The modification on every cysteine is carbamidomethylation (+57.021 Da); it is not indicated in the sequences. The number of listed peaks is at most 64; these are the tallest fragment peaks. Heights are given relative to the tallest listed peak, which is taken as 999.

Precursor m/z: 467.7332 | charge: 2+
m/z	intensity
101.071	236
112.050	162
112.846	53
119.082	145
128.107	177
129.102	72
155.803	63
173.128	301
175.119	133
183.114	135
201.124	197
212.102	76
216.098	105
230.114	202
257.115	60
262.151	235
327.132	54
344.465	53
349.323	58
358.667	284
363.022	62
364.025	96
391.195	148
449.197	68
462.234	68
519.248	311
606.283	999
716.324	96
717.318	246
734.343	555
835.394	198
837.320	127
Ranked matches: {"VTQSGAESR": "99%"}
Modified residues: none
Molecular formula: C36H63N13O16
Mass error: +0.3 ppm
Intensity explained: 77%
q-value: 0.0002
Order not shown by the fragments: none
Assignments: 606.283: y6 | 734.343: y7 | 519.248: y5 | 173.128: a2 | 358.667: y7-H2O^2 | 717.318: y7-NH3 | 101.071: Q immonium | 262.151: y2 | 230.114: internal TQ | 835.394: y8 | 201.124: b2 | 391.195: y3 | 183.114: b2-H2O | 175.119: y1 | 216.098: internal QS | 212.102: internal TQ-H2O | 462.234: y4

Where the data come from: Digest: trypsin. Measured on Orbitrap Exploris 240 (HCD).